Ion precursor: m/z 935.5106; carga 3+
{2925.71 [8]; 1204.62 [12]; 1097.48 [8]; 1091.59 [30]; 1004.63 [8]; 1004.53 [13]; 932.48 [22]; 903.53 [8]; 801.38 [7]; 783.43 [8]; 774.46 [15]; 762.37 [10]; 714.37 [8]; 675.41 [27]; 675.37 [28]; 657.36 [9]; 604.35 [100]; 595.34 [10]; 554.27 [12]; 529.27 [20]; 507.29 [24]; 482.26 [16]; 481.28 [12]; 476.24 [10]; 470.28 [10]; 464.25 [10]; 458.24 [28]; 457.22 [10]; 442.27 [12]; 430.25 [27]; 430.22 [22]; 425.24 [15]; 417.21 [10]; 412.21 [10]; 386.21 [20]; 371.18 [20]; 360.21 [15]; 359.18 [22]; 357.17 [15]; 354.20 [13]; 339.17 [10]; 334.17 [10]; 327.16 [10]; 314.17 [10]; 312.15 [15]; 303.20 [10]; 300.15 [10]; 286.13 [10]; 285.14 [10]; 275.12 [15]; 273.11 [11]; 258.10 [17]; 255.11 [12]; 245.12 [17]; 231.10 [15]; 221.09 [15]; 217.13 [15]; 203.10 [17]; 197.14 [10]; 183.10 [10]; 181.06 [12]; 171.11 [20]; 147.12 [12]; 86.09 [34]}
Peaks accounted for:
604.35 y6
86.09 immonium L/I
1091.59 y11
458.24 internal-PFGGV
675.37 y7
507.29 y5
932.48 b9
357.17 b4
774.46 y8
1004.53 y10
147.12 y1
334.17 internal-YGI
762.37 b7
303.20 y3
339.17 b4-H2O
801.38 b8-H2O
Candidates, best first: {"VGEALEYGIIGINTGIISTEVAPFGGVK": 0.90}
Modifications: none; Error: +3.3 ppm; Cleavages seen: 11 of 27; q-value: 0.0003

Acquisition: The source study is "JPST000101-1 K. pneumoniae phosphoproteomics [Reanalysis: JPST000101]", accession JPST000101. The sample comes from Klebsiella pneumoniae. Conditions of this sample: extract: phosphopeptide enrichment. The protease used was trypsin. MS instrument: TripleTOF 5600.